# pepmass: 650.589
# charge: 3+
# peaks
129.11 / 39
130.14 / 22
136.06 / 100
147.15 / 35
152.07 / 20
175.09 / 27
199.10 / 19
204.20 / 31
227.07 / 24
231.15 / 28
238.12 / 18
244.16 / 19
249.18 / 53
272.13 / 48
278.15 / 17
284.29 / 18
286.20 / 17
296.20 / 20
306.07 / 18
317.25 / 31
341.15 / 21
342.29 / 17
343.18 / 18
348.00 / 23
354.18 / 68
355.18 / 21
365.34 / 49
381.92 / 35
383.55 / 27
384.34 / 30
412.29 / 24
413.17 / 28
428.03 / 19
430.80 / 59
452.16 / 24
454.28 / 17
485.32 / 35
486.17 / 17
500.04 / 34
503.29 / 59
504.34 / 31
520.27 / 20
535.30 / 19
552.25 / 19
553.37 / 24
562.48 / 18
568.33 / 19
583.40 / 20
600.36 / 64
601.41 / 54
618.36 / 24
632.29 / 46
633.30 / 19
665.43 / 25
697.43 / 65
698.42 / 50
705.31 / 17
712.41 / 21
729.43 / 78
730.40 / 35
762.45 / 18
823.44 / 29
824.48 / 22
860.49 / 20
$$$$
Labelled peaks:
- y1 +K, 147.15
- y2 +G, 204.20
- y3 +L, 317.25
- y5 +GE, 503.29
- y6 +E, 632.29
- y7 +P, 729.43
- y7++, 365.34
- b3++ +GRG, 136.06
- b4 +T[Phospho], 452.16
- y1-H2O, 129.11
- y7-NH3, 712.41
- b4-H3PO4, 354.18
- b7-H3PO4, 705.31
- b9-H3PO4++, 454.28
- b11-H3PO4++, 562.48
- b4-H3PO4 iso1, 355.18
- y6 iso1, 633.30
- y7 iso1, 730.40
Interpretation: GRGT[Phospho]PS[Phospho]SSDSEPEGELGK - very low; else GRGT[Phospho]PSSS[Phospho]DSEPEGELGK - very low; else GRGT[Phospho]PSS[Phospho]SDSEPEGELGK - very low; else GRGT[Phospho]PSSSDS[Phospho]EPEGELGK - very low
From protein: Hepatoma-derived growth factor-related protein 2 (Hdgfl2, Q3UMU9)
Organism: Mus musculus
Precursor neutral mass: 1948.745 Da

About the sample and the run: The biological material was derived from Mus musculus. What were the spectra measured on? Orbitrap Fusion Lumos. Fragment tolerance: 0.5 m/z.